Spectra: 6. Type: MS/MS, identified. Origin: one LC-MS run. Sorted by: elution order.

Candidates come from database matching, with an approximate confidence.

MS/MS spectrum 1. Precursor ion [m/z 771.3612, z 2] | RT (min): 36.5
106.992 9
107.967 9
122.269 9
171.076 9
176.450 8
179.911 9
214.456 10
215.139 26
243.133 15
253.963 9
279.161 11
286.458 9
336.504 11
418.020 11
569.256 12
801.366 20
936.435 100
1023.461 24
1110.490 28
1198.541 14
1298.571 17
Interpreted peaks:
936.44,y10
1023.46,y11 +S
1110.49,y12 +S
1298.57,y14 +TS
243.13,b2 +EL
215.14,a2
Match: ELTSSSPSSSSASASR selected as M+1
Match confidence: 0.90
Mods: none; Theoretical neutral mass: 1539.7013 Da; Observed mass: 1540.708 Da (M+1 peak)

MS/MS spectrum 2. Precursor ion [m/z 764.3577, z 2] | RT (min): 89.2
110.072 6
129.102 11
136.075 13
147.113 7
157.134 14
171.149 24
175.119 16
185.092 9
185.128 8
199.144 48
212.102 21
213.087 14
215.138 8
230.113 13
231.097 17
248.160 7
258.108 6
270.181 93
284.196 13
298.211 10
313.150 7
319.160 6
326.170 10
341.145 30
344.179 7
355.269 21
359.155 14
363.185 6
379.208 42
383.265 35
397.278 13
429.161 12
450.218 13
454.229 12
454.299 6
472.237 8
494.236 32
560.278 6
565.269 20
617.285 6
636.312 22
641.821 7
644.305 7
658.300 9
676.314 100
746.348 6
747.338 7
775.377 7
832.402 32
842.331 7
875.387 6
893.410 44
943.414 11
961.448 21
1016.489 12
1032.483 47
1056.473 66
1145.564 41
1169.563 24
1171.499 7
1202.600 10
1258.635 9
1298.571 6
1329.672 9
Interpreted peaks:
175.12,y1 +R
379.21,y3 +GF
494.24,y4 +N[+0.9840]
565.27,y5 +A
636.31,y6 +A
893.41,y8 +EQ
1056.47,y9 +Y
1169.56,y10 +L
230.11,b3 +GAT
359.16,b4 +E
472.24,b5 +L
747.34,y7-NH3
212.10,b3-H2O
341.15,b4-H2O
454.23,b5-H2O
617.29,b6-H2O
875.39,b8-NH3
258.11,AAN[+0.9840] internal
326.17,TEL-H2O internal
344.18,TEL internal
136.08,imm(Y)
Match: GATELYEQAAN[+0.9840]GFR
Match confidence: 0.99
Mods: deamidation on N11; Theoretical neutral mass: 1526.7001 Da; Precursor mass error: +0.5 ppm; Observed mass: 1526.701 Da

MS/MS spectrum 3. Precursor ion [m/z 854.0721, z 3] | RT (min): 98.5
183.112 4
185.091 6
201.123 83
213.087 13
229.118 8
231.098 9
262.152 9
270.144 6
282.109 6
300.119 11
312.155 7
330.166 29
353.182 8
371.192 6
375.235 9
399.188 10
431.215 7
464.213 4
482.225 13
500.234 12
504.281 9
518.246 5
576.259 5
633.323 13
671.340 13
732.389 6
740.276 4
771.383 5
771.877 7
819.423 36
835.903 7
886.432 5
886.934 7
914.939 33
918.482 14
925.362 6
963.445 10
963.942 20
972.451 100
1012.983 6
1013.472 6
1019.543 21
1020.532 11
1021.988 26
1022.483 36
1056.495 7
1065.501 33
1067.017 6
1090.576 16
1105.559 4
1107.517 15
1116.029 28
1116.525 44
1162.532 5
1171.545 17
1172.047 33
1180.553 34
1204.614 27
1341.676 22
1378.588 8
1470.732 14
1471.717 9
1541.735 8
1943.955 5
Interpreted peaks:
262.15,y2 +SR
375.24,y3 +I
504.28,y4 +E
633.32,y5 +E
732.39,y6 +V
819.42,y7 +S
918.48,y8 +V
1019.54,y9 +T
1090.58,y10 +A
1204.61,y11 +N
1341.68,y12 +H
671.34,y12(2+)
1470.73,y13 +E
771.38,y14(2+) +A
835.90,y15(2+) +E
886.43,y16(2+) +T
914.94,y17(2+) +G
972.45,y18(2+) +N[+0.9840]
1021.99,y19(2+) +V
1065.50,y20(2+) +S
1116.03,y21(2+) +T
1180.55,y22(2+) +E
201.12,b2 +TV
330.17,b3 +E
431.22,b4 +T
518.25,b5 +S
963.45,y18-H2O(2+)
963.94,y18-NH3(2+)
1012.98,y19-H2O(2+)
1013.47,y19-NH3(2+)
1056.50,y20-H2O(2+)
1107.52,y21-NH3(2+)
1171.55,y22-H2O(2+)
1172.05,y22-NH3(2+)
183.11,b2-H2O
312.16,b3-H2O
500.23,b5-H2O
213.09,ET-H2O internal
229.12,VE internal
231.10,ET internal
886.93,y16(2+) isotope
1022.48,y19(2+) isotope
1116.53,y21(2+) isotope
Match: TVETSVN[+0.9840]GTEAEHNATVSVEEISR
Match confidence: 0.99
Mods: deamidation on N7; Theoretical neutral mass: 2559.1936 Da; Precursor mass error: +0.3 ppm; Observed mass: 2559.194 Da

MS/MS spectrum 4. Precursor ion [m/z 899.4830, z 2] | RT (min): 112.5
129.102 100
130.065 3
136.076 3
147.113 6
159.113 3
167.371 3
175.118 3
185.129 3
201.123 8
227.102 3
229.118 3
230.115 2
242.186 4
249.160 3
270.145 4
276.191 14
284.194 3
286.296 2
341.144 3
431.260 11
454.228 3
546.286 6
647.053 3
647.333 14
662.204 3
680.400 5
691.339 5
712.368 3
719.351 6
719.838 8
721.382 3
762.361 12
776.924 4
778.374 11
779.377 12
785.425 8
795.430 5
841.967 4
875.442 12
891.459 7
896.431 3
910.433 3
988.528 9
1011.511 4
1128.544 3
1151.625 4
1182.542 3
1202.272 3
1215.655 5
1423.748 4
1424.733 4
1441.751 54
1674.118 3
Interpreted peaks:
147.11,y1 +K
431.26,y4 +GNL
546.29,y5 +N[+0.9840]
647.33,y6 +T
762.36,y7 +D
875.44,y8 +L
988.53,y9 +L
1215.66,y11 +NL
1441.75,y13 +PE
721.38,y13(2+)
785.43,y14(2+) +K
841.97,y15(2+) +L
229.12,b2 +DL
1151.63,b10
1424.73,b13 +TN[+0.9840]G
129.10,y1-H2O
242.19,y2-H2O
1423.75,y13-H2O
712.37,y13-H2O(2+)
201.12,a2
227.10,PE internal
341.14,PEN internal
454.23,PENL internal
680.40,PENLLL internal
Match: DLKPENLLLDTN[+0.9840]GNLK
Match confidence: 0.98
Mods: deamidation on N12; Theoretical neutral mass: 1796.9520 Da; Precursor mass error: -0.3 ppm; Observed mass: 1796.951 Da

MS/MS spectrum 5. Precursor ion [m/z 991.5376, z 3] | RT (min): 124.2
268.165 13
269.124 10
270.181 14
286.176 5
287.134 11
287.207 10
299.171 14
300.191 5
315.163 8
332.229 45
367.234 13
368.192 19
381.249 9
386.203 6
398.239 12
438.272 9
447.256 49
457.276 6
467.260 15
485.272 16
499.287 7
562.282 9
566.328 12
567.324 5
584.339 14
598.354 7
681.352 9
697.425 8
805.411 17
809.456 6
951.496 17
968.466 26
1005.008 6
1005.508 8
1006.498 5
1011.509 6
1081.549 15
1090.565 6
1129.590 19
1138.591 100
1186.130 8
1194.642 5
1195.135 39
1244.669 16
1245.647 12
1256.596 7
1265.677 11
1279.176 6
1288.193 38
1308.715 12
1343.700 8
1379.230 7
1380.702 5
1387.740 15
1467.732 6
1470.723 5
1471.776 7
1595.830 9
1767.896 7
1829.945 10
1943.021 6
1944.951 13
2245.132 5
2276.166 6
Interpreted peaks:
332.23,y3 +GKK
447.26,y4 +N[+0.9840]
562.28,y5 +D
805.41,y8 +GSV
968.47,y9 +Y
1081.55,y10 +L
1194.64,y11 +L
1265.68,y12 +A
1380.70,y13 +D
1467.73,y14 +S
1595.83,y15 +K
1767.90,y17 +GD
1005.01,y19(2+) +LQ
2276.17,y22 +PGI
1138.59,y22(2+)
1195.14,y23(2+) +L
1244.67,y24(2+) +V
1288.19,y25(2+) +S
1387.74,y27(2+) +AQ
270.18,b3 +VVA
398.24,b4 +Q
485.27,b5 +S
584.34,b6 +V
697.43,b7 +L
1129.59,y22-H2O(2+)
1186.13,y23-H2O(2+)
1279.18,y25-H2O(2+)
1343.70,y26-NH3(2+)
1379.23,y27-NH3(2+)
467.26,b5-H2O
566.33,b6-H2O
457.28,a5
268.17,LPG internal
269.12,AQS-H2O internal
287.13,AQS internal
299.17,VAQ internal
300.19,SVL internal
367.23,VLPG internal
381.25,LPGI internal
386.20,VAQS internal
1005.51,y19(2+) isotope
Match: VVAQSVLPGILQGDKSDALLYGSVDN[+0.9840]GKK
Match confidence: 0.99
Mods: deamidation on N26; Theoretical neutral mass: 2971.5866 Da; Precursor mass error: +1.5 ppm; Observed mass: 2971.591 Da

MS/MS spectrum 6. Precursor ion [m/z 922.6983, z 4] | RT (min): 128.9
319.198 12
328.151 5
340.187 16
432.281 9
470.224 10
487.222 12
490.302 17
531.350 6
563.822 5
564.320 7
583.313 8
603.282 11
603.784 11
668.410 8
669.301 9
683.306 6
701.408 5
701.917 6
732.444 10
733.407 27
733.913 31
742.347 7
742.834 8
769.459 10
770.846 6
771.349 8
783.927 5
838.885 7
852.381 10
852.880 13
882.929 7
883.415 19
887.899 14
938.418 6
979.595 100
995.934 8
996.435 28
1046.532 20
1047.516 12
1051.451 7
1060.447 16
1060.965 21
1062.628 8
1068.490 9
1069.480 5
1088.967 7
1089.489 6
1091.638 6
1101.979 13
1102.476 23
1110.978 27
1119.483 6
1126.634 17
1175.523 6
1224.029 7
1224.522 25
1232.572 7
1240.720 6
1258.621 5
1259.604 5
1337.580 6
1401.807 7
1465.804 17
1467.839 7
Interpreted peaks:
319.20,y3 +ATK
432.28,y4 +L
531.35,y5 +V
668.41,y6 +H
769.46,y7 +T
979.60,y9 +PL
490.30,y9(2+)
1126.63,y10 +M[+15.9949]
563.82,y10(2+)
1465.80,y13 +PEL
733.41,y13(2+)
783.93,y14(2+) +T
470.22,b4
583.31,b5 +I
883.42,b9
1068.49,b11 +QG
603.28,b12(2+) +H
770.85,b15(2+) +MFG
852.38,b16(2+) +Y
887.90,b17(2+) +A
938.42,b18(2+) +T
995.93,b19(2+) +D
1060.45,b20(2+) +E
1110.98,b21(2+) +T
1224.03,b23(2+) +PE
1062.63,y10-CH4SO
1401.81,y13-CH4SO
701.41,y13-CH4SO(2+)
1101.98,b21-H2O(2+)
1102.48,b21-NH3(2+)
328.15,ETP internal
340.19,PEL internal
487.22,PELM[+15.9949] internal
564.32,y10(2+) isotope
603.78,b12(2+) isotope
733.91,y13(2+) isotope
771.35,b15(2+) isotope
852.88,b16(2+) isotope
996.44,b19(2+) isotope
1224.52,b23(2+) isotope
Match: KPEDIGAGDQGHMFGYATDETPELM[+15.9949]PLTHVLATK selected as M+2
Match confidence: 0.95
Mods: oxidation on M25; Theoretical neutral mass: 3684.7440 Da; Observed mass: 3686.764 Da (M+2 peak)

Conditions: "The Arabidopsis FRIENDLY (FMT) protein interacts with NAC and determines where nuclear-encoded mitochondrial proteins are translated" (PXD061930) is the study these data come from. This sample is of Arabidopsis thaliana origin. Seedlings grown 8 days in liquid medium, labelled 6 h with 100 µM biotin (optionally 1 h cycloheximide pre-treatment); streptavidin purification of biotinylated proteins, on-bead trypsin digestion; EASY-nLC 1000 with Q Exactive Plus. Sample details: material: seedlings; time: 8 days growth, 6 h biotin labelling; medium: liquid medium; extract: streptavidin-purified biotinylated proteins, on-bead trypsin digest. Digestion: trypsin. Acquired on Q Exactive Plus.